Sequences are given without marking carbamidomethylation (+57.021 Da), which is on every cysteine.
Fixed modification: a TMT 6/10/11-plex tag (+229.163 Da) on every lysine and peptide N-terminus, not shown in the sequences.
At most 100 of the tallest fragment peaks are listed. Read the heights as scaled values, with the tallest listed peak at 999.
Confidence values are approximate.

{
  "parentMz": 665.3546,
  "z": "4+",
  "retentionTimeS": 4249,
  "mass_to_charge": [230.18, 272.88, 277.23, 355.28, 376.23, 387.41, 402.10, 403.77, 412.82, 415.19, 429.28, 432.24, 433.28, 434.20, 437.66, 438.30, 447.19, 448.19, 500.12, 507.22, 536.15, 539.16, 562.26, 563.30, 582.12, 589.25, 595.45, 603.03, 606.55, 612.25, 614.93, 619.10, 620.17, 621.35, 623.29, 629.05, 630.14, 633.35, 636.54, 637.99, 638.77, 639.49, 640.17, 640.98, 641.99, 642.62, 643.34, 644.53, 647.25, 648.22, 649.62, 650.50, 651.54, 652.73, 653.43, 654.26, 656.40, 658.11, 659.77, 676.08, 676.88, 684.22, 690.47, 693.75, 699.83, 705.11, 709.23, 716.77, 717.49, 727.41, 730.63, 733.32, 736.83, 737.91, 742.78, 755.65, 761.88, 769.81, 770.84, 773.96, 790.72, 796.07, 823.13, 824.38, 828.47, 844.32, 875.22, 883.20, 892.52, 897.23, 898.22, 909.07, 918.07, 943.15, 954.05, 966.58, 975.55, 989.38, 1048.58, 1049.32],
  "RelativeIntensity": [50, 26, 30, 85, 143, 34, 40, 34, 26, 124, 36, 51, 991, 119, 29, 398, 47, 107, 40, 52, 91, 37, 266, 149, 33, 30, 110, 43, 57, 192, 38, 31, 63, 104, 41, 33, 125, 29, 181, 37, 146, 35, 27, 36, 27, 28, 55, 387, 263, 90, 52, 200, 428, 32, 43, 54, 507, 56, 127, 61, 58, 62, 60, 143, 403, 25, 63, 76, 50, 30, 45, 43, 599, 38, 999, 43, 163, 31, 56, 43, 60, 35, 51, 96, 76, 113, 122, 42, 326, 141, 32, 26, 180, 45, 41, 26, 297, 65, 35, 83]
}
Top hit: VGNCNTPKPNFFDFEGK (prob. 0.99)
Chemical formula: C112[13C]12H187N26[15N]3O33S; Precursor mass error: +0.5 ppm; Backbone bonds with an ion: 7 of 16; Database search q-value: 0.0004; Protein: Acyl-CoA-binding domain-containing protein 6 (Acbd6, Q9D061); Location: 77-93; Organism: Mus musculus
Labelled peaks: 355.28: y_4^2, 376.23: y_1, 415.19: y_2-H2O, 433.28: y_2, 434.20: y_2 iso1, 438.30: b_6^2, 500.12: b_3, 562.26: y_3, 595.45: y_11^3, 656.40: b_8-H2O^2 or y_9-H2O^2, 761.88: b_10-H2O^2, 824.38: y_5, 844.32: b_11^2 or y_10^2, 875.22: b_6, 892.52: y_11^2, 918.07: b_12^2, 975.55: b_13^2, 1049.32: b_14^2

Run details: Taxonomy: Mus musculus. The protease used was trypsin. Fragmentation: CID. Fragment m/z values are accurate only to about 0.5.